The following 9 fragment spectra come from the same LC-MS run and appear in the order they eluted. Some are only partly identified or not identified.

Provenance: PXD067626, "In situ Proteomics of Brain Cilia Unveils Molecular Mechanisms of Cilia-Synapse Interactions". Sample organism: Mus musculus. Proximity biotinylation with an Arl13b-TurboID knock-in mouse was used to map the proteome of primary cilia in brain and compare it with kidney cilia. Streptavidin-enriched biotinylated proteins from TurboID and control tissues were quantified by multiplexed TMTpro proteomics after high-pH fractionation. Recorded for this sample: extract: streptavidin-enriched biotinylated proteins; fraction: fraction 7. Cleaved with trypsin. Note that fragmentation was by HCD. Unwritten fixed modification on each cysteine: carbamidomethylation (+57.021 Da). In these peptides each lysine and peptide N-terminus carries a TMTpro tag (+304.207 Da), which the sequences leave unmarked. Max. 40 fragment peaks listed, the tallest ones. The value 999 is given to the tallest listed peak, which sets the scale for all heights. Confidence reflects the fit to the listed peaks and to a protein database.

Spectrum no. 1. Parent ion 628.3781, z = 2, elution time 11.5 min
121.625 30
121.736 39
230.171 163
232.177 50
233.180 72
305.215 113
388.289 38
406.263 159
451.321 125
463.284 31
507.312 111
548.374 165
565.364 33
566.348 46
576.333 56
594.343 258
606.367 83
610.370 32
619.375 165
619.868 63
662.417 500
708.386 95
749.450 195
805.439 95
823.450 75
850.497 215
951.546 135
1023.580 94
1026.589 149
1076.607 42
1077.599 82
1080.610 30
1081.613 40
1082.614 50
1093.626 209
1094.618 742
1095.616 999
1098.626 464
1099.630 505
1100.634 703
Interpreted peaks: 305.215 tag ion | 451.321 y1 | 463.284 b2 | 548.374 y2 | 619.375 p-H2O²⁺ | 619.868 p-NH3²⁺ | 708.386 b5 | 805.439 b6
Proposed peptides:
1. SAGSTPK, 0.35
2. none of these, 0.65

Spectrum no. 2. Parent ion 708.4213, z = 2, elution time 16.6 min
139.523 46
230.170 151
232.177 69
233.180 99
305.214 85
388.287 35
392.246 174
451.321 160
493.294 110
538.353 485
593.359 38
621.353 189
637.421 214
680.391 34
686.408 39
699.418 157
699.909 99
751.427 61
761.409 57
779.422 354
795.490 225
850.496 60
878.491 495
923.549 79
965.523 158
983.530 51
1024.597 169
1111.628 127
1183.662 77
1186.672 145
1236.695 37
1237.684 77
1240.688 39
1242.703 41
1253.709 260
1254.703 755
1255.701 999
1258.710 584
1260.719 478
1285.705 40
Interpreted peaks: 305.214 tag ion | 392.246 b1 | 451.321 y1 | 493.294 b2 | 538.353 y2 | 593.359 a3 | 621.353 b3 | 637.421 y3 | 699.418 p-H2O²⁺ | 699.909 p-NH3²⁺ | 751.427 a5 | 761.409 b5-H2O | 779.422 b5 | 795.490 y5 | 850.496 a6 | 878.491 b6 | 923.549 y6 | 965.523 b7 | 1024.597 y7
Proposed peptides:
1. STQSAVSK, 0.99
Molecular formula: C48[13C]14H108N12[15N]4O20
Bond coverage: 6 of 7
Taxon: Mus musculus

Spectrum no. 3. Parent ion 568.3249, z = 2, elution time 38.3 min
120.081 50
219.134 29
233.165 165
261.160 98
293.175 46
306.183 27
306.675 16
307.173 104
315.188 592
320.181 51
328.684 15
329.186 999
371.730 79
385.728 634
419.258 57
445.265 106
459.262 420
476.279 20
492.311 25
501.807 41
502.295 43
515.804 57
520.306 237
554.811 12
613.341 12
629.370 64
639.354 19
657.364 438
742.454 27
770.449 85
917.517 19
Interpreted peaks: 120.081 immonium F | 219.134 y2 | 233.165 IF-CO internal | 261.160 IF internal | 385.728 b4²⁺ | 419.258 b1 | 459.262 b5²⁺ | 492.311 a2 | 502.295 b2-H2O | 515.804 b6²⁺ | 520.306 b2 | 629.370 a3 | 639.354 b3-H2O | 657.364 b3 | 742.454 a4 | 770.449 b4 | 917.517 b5
Proposed peptides:
1. NTHIFIS, 0.99
Molecular formula: C46[13C]7H83N11[15N]2O14
Bond coverage: 6 of 6
Taxon: Mus musculus

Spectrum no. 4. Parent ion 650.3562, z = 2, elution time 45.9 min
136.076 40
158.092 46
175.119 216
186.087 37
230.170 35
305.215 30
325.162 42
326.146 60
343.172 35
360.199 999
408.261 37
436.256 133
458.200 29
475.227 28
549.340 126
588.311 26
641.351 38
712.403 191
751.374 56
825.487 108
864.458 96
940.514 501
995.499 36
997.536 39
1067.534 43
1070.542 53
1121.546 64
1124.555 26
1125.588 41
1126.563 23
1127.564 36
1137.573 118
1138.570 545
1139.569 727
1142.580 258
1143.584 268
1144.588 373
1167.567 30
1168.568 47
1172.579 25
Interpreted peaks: 136.076 immonium Y | 158.092 y1-NH3 | 175.119 y1 | 186.087 GQ internal | 305.215 tag ion | 343.172 y3-NH3 | 360.199 y3 | 408.261 a1 | 436.256 b1 | 458.200 y4-NH3 | 475.227 y4 | 549.340 b2 | 588.311 y5 | 641.351 p-H2O²⁺ | 712.403 b3 | 751.374 y6 | 825.487 b4 | 864.458 y7 | 940.514 b5 | 997.536 b6 | 1125.588 b7
Proposed peptides:
1. MLYLDGQR, 0.99
Molecular formula: C51[13C]7H95N13[15N]2O16S
Bond coverage: 7 of 7

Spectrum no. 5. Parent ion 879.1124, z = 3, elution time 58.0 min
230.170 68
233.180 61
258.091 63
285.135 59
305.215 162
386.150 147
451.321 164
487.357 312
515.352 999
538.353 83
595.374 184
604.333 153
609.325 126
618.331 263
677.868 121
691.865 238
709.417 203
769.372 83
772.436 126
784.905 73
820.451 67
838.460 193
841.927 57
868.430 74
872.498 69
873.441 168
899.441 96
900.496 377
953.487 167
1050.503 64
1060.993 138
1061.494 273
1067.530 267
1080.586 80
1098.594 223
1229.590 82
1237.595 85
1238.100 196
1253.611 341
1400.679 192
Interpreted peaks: 258.091 PC internal | 285.135 HF internal | 305.215 tag ion | 386.150 PCQ internal | 451.321 y1 | 487.357 a2 | 515.352 b2 | 538.353 y2 | 595.374 y3 | 609.325 b8-H2O²⁺ | 618.331 b8²⁺ | 691.865 b9²⁺ | 709.417 y4 | 769.372 y10²⁺ | 772.436 b4 | 784.905 b10²⁺ | 820.451 y5-H2O | 838.460 y5 | 841.927 b11²⁺ | 868.430 y12²⁺ | 872.498 a5 | 873.441 p-NH3³⁺ | 899.441 b12²⁺ | 900.496 b5 | 953.487 y6 | 1050.503 y7-NH3 | 1060.993 y15²⁺ | 1061.494 y15²⁺+i | 1067.530 y7 | 1080.586 b7-H2O | 1098.594 b7 | 1253.611 y8 | 1400.679 y9
Proposed peptides:
1. PIPCQPTHFWNDENGSK, 0.99
Molecular formula: C105[13C]14H177N27[15N]4O34S
Bond coverage: 13 of 16
Taxon: Mus musculus

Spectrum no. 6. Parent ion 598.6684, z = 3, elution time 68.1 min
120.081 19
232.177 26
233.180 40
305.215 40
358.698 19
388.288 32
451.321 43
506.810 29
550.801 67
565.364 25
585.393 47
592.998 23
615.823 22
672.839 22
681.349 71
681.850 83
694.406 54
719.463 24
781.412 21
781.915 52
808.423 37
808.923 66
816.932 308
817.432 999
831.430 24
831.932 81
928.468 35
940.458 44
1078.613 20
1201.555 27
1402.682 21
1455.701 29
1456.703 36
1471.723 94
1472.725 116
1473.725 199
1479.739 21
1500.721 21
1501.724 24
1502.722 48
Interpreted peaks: 120.081 immonium F | 305.215 tag ion | 358.698 y3²⁺ | 451.321 y1 | 565.364 y2 | 592.998 p-NH3³⁺ | 719.463 b4 | 928.468 y5 | 1078.613 b7
Proposed peptides:
1. SITLFPDENK + a sodium ion in place of a proton (+21.982 Da) (site open), 0.40
2. none of these, 0.60

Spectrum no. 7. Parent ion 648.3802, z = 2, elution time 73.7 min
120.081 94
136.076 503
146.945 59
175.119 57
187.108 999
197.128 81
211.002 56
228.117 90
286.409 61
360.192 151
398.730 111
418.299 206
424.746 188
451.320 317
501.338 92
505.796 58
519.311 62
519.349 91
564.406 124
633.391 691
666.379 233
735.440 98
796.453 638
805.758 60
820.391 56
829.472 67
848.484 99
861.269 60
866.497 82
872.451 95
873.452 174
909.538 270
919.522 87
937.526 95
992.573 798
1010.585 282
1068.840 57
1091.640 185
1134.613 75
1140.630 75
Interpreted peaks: 136.076 immonium Y | 187.108 y2 | 197.128 VP internal | 418.299 b1 | 501.338 b2-H2O | 519.349 b2 | 633.391 b3 | 796.453 b4 | 909.538 b5 | 992.573 b6-H2O | 1010.585 b6 | 1091.640 b7-H2O
Proposed peptides:
1. ITNYLTVPA, 0.99
Molecular formula: C54[13C]7H99N11[15N]2O17
Bond coverage: 7 of 8
Taxon: Mus musculus

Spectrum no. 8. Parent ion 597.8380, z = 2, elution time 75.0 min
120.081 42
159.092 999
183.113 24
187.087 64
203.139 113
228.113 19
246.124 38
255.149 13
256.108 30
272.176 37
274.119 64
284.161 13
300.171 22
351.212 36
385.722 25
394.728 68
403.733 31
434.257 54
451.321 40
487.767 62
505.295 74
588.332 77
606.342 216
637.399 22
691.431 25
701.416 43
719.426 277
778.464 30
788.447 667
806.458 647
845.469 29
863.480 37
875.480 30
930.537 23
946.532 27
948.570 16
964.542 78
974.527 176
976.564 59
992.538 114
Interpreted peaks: 159.092 immonium W | 203.139 y2 | 246.124 SW-CO internal | 256.108 SW-H2O internal | 272.176 WL-CO internal | 274.119 SW internal | 300.171 WL internal | 434.257 b1 | 505.295 b2 | 588.332 b3-H2O | 606.342 b3 | 691.431 a4 | 701.416 b4-H2O | 719.426 b4 | 778.464 a5 | 788.447 b5-H2O | 806.458 b5 | 964.542 a6 | 974.527 b6-H2O | 992.538 b6
Proposed peptides:
1. EATLSWLA, 0.99
Molecular formula: C49[13C]7H88N10[15N]2O16
Bond coverage: 6 of 7
Taxon: Mus musculus

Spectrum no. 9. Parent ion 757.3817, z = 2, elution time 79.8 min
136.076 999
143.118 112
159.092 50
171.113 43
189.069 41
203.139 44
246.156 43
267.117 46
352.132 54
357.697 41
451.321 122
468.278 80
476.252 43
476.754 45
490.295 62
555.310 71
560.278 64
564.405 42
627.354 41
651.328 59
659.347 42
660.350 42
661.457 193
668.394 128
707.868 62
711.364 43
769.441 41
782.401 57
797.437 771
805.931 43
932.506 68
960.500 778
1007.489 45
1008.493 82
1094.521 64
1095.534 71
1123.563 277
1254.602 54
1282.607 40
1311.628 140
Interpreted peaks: 136.076 immonium Y | 143.118 GL-CO internal | 171.113 GL internal | 189.069 MG internal | 203.139 y2 | 352.132 YMG internal | 468.278 b1 | 555.310 b2 | 668.394 b3 | 769.441 a4 | 797.437 b4 | 932.506 a5 | 960.500 b5 | 1123.563 b6 | 1254.602 b7 | 1311.628 b8
Proposed peptides:
1. YSLEYYMGLA, 0.99
Molecular formula: C65[13C]7H105N11[15N]2O20S
Bond coverage: 8 of 9